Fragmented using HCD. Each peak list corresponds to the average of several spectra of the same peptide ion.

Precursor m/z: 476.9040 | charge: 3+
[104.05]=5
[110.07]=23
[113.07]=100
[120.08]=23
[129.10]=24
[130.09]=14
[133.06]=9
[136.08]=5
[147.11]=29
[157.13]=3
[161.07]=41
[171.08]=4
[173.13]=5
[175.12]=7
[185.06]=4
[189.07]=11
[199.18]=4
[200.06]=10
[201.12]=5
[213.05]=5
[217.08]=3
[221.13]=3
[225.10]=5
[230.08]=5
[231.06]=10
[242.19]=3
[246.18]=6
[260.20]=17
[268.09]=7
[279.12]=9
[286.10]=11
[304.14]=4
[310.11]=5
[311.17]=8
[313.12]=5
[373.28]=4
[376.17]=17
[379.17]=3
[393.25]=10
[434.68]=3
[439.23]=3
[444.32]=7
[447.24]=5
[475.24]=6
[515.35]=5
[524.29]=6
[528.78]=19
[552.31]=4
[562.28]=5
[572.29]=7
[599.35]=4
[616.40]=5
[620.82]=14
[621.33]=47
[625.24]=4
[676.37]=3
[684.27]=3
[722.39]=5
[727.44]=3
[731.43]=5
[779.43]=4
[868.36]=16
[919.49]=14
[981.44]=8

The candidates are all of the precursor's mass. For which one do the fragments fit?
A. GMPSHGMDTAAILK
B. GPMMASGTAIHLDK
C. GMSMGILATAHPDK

A (GMPSHGMDTAAILK).

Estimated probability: 99%
Fragment matches:
immonium M 104.05
immonium H 110.07
y_1-H2O+ 129.10
y_1-NH3+ 130.09
y_1+ 147.11
a_2+ 161.07
b_2+ 189.07
y_2-H2O+ 242.19
y_2+ 260.20
y_3+ 373.28
int(PSHG) 379.17
y_4+ 444.32
y_5+ 515.35
y_10++ 528.78
y_11++ 572.29
y_6+ 616.40
y_12++ 620.82
int(PSHGMD) 625.24
y_7+ 731.43
y_9+ 919.49